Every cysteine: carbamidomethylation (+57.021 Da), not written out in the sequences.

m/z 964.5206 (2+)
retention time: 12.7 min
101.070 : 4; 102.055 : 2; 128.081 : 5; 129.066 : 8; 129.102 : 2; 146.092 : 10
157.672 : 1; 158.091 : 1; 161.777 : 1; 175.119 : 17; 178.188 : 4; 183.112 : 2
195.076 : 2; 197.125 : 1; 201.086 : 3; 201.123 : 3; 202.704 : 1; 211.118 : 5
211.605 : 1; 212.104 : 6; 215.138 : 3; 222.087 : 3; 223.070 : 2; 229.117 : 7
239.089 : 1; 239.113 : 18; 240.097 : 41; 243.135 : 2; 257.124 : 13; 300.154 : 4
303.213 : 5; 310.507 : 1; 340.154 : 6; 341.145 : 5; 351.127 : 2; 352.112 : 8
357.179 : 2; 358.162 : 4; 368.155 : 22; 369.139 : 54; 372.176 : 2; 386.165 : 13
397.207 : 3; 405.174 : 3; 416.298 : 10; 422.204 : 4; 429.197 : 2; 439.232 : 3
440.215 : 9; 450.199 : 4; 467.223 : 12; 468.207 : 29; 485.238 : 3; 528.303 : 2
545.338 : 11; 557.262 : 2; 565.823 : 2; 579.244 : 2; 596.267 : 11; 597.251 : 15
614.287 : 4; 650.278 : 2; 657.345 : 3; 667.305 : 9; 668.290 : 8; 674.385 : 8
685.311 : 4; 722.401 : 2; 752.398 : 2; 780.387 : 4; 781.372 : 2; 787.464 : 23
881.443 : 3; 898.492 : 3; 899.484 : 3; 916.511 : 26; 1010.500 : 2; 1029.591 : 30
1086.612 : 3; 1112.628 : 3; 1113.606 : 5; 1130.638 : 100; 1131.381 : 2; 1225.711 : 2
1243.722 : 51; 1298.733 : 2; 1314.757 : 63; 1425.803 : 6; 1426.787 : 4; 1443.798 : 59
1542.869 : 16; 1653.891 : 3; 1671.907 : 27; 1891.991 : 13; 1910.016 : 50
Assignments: a1 = 101.07 | E immonium = 102.06 | y1-17 = 158.09 | y1 = 175.12 | internal EA = 201.09 | internal EV-28 = 201.12 | internal IT = 215.14 | internal EV = 229.12 | b2-18 = 239.11 | b2-17 = 240.10 | internal LE = 243.14 | b2 = 257.12 | internal VEA = 300.15 | y2 = 303.21 | internal EVE = 358.16 | b3-18 = 368.16 | b3-17 = 369.14 | internal ELE = 372.18 | b3 = 386.17 | y3 = 416.30 | internal EVEA = 429.20 | b4-18 = 467.22 | b4-17 = 468.21 | b4 = 485.24 | y4 = 545.34 | y9^2 = 565.82 | b5-18 = 596.27 | b5-17 = 597.25 | b6-18 = 667.31 | b6-17 = 668.29 | y5 = 674.39 | b6 = 685.31 | y12^2 = 722.40 | b7-18 = 780.39 | b7-17 = 781.37 | y6 = 787.46 | y7-18 = 898.49 | y7-17 = 899.48 | y7 = 916.51 | y8 = 1029.59 | y9-18 = 1112.63 | y9-17 = 1113.61 | y9 = 1130.64 | y10-18 = 1225.71 | y10 = 1243.72 | y11 = 1314.76 | y12-18 = 1425.80 | y12-17 = 1426.79 | y12 = 1443.80 | y13 = 1542.87 | y14-18 = 1653.89 | y14 = 1671.91
First choice: QQEVEAITLELEELKR
Estimated confidence: near certain
Elemental formula: C83H142N22O30
Calculated mass: 1927.0262 Da
Precursor mass error: +0.2 ppm
Explained intensity: 80%
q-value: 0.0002

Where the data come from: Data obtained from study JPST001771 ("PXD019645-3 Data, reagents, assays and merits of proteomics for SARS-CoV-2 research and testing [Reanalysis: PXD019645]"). Cell lysates digested, peptides fractionated into many fractions (possibly stable isotope labelled), analysed by LC-MS/MS on an Orbitrap Fusion Lumos; reanalysed with MaxQuant. Conditions of this sample: material: cells. Proteolysis: trypsin. What were the spectra measured on? Orbitrap Fusion Lumos.